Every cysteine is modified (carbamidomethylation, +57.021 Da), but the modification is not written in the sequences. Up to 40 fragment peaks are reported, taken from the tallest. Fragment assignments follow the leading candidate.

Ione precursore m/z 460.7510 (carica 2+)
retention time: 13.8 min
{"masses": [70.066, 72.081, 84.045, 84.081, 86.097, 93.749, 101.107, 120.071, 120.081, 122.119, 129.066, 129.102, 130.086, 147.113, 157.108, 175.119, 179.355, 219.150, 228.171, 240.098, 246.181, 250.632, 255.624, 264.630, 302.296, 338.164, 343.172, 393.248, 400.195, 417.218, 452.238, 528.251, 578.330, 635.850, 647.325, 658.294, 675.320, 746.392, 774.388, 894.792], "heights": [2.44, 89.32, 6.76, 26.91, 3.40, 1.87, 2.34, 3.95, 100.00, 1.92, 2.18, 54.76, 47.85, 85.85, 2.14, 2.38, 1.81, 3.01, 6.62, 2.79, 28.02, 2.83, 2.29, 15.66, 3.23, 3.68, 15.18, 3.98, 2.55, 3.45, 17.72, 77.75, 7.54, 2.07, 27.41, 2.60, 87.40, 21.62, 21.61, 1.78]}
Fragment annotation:
72.081 imm(V)
84.045 imm(Q-NH3)
84.081 imm(K-NH3)
101.107 imm(K)
120.081 imm(F)
129.102 y1-H2O
130.086 y1-NH3
147.113 y1
228.171 y2-H2O
246.181 y2
255.624 b5-H2O^2+
264.630 b5^2+
338.164 b6^2+
343.172 b3
393.248 y3
400.195 b4
452.238 parent-NH3^2+
528.251 b5
578.330 y5
647.325 a6
658.294 b6-NH3
675.320 b6
746.392 a7
774.388 b7
Candidates, best first:
  RADGQFVK - very strong
PTMs: none | Elemental formula: C40H65N13O12 | Calculated mass: 919.4876 Da | Share of listed intensity explained: 95% | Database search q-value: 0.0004 | Stretches of unproven order: R1-D3

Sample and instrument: Digestion enzyme: trypsin.